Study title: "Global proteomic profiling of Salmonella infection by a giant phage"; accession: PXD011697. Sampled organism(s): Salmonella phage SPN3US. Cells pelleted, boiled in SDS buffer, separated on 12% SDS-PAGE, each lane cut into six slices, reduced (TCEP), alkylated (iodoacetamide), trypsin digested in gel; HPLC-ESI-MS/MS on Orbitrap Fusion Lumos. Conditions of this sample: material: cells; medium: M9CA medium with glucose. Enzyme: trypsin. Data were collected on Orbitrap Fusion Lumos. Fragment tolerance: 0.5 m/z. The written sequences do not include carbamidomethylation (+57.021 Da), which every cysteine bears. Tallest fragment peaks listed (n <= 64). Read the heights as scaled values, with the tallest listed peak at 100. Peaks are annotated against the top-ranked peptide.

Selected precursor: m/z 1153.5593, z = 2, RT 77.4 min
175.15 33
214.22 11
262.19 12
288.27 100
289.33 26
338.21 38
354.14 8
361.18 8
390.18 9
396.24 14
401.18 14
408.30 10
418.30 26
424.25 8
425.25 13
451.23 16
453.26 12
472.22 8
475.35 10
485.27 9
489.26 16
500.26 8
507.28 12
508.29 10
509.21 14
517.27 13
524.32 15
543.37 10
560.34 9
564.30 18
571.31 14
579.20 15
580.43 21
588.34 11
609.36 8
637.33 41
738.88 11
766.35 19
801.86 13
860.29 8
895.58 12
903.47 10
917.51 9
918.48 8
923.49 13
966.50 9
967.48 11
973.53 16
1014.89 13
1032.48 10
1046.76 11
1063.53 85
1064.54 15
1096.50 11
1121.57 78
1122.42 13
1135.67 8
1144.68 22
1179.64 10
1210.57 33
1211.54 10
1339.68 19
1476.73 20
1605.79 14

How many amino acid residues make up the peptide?
The peptide has 20 residues.

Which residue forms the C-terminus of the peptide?
R, that is, arginine.

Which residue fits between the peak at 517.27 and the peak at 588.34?
Gap: 71.07 | Match: alanine (A) | Residue mass: 71.04

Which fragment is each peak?
175.15 → y1
338.21 → y2
580.43 → y4
637.33 → y5
766.35 → y6
966.50 → y8
1063.53 → y9
1210.57 → y10
1339.68 → y11
1476.73 → y12
738.88 → y12 2+
1605.79 → y13
860.29 → y14 2+
895.58 → y15 2+
973.53 → y17 2+
214.22 → b2
361.18 → b3
418.30 → b4
517.27 → b5
588.34 → b6
967.48 → b9
1096.50 → b10
401.18 → b4-NH3
500.26 → b5-NH3
571.31 → b6-NH3
390.18 → a4
489.26 → a5
560.34 → a6
1144.68 → precursor-H2O 2+
1064.54 → y9 13C
1211.54 → y10 13C

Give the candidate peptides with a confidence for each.
1. VNM(ox)GVAIEHEFPSIEGLEYR 0.99